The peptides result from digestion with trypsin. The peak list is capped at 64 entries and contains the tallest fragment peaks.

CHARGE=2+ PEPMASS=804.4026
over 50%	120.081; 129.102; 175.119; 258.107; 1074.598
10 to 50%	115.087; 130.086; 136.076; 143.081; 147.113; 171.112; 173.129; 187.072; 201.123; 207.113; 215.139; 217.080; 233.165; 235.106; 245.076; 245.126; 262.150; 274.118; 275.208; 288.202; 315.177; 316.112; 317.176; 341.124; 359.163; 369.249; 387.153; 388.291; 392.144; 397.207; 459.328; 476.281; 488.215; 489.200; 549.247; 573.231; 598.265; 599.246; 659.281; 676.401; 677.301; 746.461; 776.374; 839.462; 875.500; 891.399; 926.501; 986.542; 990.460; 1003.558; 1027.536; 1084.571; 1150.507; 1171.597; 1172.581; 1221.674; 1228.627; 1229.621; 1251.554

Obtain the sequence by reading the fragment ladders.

The neutral mass of the precursor (m/z 804.4026, 2+) is 1606.791 Da.

y series from the C-terminal end, starting value H2O + H+ (19.018):
y1 147.113: +128.095 = K
y2 275.208: +128.095 = K
y3 388.291: +113.083 = L/I
y4 459.328: +71.037 = A
y6 746.461: +287.133 = a gap that fits M + R, or T + W (order open)
y7 875.500: +129.039 = E
y8 1003.558: +128.058 = Q
y9 1074.598: +71.040 = A
y10 1221.674: +147.076 = F
What remains between the final y ion and the whole peptide (MH+)? 386.12 = a gap that this step does not resolve

From a start of one proton (1.007), the b ions read from the N-terminal end:
b2 143.081: +142.074 = a mass that would fit A + A
b3 258.107: +115.026 = D
b4 387.153: +129.046 = E

Combined: (142.074 Da)DEFAQE(287.133 Da)ALKK. These steps give only the mass of each gap. Each L may be isoleucine.

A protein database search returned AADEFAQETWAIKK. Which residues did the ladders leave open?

142.074 = AA (calculated 142.074)
287.133 = TW (calculated 287.127)
The whole peptide comes to 1606.799 Da, against 1606.791 measured.

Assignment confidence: confident, 99%
Ion assignments: 115.09 [a2], 120.08 [immonium F], 129.10 [y1-H2O], 130.09 [y1-NH3], 143.08 [b2], 147.11 [y1], 258.11 [b3], 275.21 [y2], 316.11 [ADE internal], 387.15 [b4], 388.29 [y3], 392.14 [DEF internal], 459.33 [y4], 488.22 [ETWA internal], 746.46 [y6], 875.50 [y7], 986.54 [y8-NH3], 1003.56 [y8], 1074.60 [y9], 1221.67 [y10]